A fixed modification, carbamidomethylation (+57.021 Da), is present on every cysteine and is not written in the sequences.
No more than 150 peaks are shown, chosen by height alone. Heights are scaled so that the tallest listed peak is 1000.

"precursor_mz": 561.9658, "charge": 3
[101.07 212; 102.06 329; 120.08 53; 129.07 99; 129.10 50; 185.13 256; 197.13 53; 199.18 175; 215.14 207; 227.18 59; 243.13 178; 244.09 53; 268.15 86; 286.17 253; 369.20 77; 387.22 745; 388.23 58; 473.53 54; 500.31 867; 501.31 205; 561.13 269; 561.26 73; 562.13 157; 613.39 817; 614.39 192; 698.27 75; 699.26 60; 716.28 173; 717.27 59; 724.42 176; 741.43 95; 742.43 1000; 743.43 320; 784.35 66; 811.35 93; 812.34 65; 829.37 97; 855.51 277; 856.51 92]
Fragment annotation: 185.13 y1 +R[Label:13C(6)15N(4)], 286.17 y2 +T, 387.22 y3 +T, 500.31 y4 +L, 613.39 y5 +I, 742.43 y6 +E, 855.51 y7 +I, 129.07 b2 +GA, 716.28 b8, 829.37 b9 +L, 724.42 y6-H2O, 698.27 b8-H2O, 699.26 b8-NH3, 812.34 b9-NH3, 101.07 a2, 197.13 int(LT-H2O), 199.18 int(LI-CO), 215.14 int(LT), 227.18 int(LI), 243.13 int(IE), 244.09 int(NE), 102.06 imm. E, 388.23 y3 iso1, 501.31 y4 iso1, 614.39 y5 iso1, 743.43 y6 iso1
Possible sequences:
1. GAGTNEDALIEILTTR[Label:13C(6)15N(4)]: 99%
Chemical formula: C64[13C]6H120N16[15N]4O27
Error: +2.4 ppm
Explained intensity: 85%
Bond coverage: 9 of 15
From protein: Annexin A3 (ANXA3, P12429)
Location: 105-120
Precursor neutral mass: 1682.876 Da

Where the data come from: The sample: organism: Homo sapiens; hepatitis C virus; strain: Huh7.5; material: cell lysate streptavidin pull-down; extract: biotinylated proteins, streptavidin enrichment, in-gel trypsin digest. Digestion: trypsin. The instrument was Q Exactive, and the fragmentation method was HCD.